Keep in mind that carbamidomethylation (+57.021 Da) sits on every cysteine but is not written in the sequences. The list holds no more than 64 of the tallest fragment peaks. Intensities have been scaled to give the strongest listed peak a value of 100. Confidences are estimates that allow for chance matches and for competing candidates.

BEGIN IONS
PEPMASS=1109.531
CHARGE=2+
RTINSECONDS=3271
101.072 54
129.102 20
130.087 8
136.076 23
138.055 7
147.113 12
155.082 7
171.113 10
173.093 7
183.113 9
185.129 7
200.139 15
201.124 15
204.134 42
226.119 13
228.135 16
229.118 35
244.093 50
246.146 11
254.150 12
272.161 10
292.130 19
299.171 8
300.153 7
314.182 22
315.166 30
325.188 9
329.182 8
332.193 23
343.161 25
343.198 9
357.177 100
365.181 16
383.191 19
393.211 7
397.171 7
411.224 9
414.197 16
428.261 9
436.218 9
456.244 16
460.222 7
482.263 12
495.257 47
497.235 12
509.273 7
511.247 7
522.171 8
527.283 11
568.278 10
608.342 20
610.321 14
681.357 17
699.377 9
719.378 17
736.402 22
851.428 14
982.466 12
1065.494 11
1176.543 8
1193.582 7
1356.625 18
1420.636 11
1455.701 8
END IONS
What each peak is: [(147.11, "y1"), (204.13, "y2"), (332.19, "y3"), (495.26, "y4"), (608.34, "y5"), (736.40, "y6"), (851.43, "y7"), (982.47, "y8"), (1420.64, "y11"), (229.12, "b2"), (357.18, "b3"), (456.24, "b4"), (527.28, "b5"), (129.10, "y1-H2O"), (130.09, "y1-NH3"), (314.18, "y3-H2O"), (315.17, "y3-NH3"), (719.38, "y6-NH3"), (1356.63, "y11-CH4SO"), (1455.70, "y12-CH4SO"), (509.27, "b5-H2O"), (610.32, "b6-H2O"), (681.36, "b7-H2O"), (201.12, "a2"), (329.18, "a3"), (155.08, "AT-H2O internal"), (171.11, "VA internal"), (173.09, "AT internal"), (200.14, "QV-CO internal"), (228.14, "QV internal"), (244.09, "DQ internal"), (254.15, "VAT-H2O internal"), (272.16, "VAT internal"), (292.13, "YQ internal"), (299.17, "QVA internal"), (343.16, "DQV internal"), (343.20, "VATA internal"), (414.20, "DQVA internal"), (522.17, "QM(ox)MD internal"), (101.07, "immonium Q"), (136.08, "immonium Y")]
Matches: {"LDQVATAVYQM(ox)MDQLYQGK": "98%"}
Modified residues: oxidation on M11 | Molecular formula: C96H152N24O32S2 | Calculated mass: 2217.0446 Da | Explained intensity: 79% | Cleavages seen: 13 of 18 | Organism: Homo sapiens | Neutral mass: 2217.047 Da

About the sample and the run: Sample species: Homo sapiens. Conditions of this sample: material: ejaculated spermatozoa. Cleaved with trypsin. Fragmentation mode: HCD.